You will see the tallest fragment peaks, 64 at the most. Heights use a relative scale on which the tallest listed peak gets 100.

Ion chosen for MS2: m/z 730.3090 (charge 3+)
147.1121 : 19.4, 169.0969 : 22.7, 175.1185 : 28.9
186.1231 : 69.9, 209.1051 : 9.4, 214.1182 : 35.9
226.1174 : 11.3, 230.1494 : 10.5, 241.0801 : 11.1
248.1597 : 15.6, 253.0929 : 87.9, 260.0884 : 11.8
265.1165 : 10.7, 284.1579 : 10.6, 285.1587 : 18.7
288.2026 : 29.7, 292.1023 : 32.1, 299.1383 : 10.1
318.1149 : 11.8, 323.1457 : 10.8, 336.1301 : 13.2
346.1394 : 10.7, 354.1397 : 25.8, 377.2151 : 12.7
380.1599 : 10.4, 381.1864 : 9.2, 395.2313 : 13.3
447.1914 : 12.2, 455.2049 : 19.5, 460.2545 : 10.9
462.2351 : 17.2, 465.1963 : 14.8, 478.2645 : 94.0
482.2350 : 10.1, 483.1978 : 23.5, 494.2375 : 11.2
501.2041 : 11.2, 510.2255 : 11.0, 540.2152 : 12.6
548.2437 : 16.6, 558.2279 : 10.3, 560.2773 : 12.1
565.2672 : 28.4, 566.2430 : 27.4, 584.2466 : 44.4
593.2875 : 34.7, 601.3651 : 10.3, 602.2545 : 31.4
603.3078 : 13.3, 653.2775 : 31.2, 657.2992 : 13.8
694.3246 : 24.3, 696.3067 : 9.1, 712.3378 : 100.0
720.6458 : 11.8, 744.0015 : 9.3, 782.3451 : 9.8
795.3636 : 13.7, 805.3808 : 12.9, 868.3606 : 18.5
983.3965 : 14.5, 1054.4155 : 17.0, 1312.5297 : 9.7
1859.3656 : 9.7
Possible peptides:
  NVAAYTEQEEADSQGC(cys)VQK 35%
  something unlisted 65%
Fragment ions:
147.11  y1
186.12  a2
214.12  b2
285.16  b3
483.20  y8-18^2+
653.28  y5
868.36  y7
983.40  y8
1054.42  y9
1312.53  y11

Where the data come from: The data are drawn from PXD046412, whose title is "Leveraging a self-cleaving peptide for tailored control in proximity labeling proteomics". Sample species: Homo sapiens. Recorded for this sample: material: cells; extract: streptavidin pull-down of biotinylated proteins. Digested with trypsin. Data were collected on Q Exactive HF. Fragments with a clear isotope pattern were recalculated as singly charged ions.